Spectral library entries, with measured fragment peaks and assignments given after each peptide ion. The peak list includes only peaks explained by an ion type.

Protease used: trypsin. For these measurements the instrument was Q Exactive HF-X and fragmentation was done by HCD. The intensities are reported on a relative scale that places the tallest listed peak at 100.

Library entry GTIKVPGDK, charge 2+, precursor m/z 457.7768
129.104	100	y1-H2O
130.088	26	y1-NH3
131.082	5	a2
147.115	35	y1
159.079	6	b2
254.154	10	b3-H2O
378.740	10	y7++
398.208	6	y4-H2O
416.220	42	y4
448.772	32	parent-H2O++
481.320	6	b5-H2O
497.276	6	y5-H2O
499.333	14	b5
515.290	19	y5
643.387	18	y6
756.468	6	y7
Conf.: 99%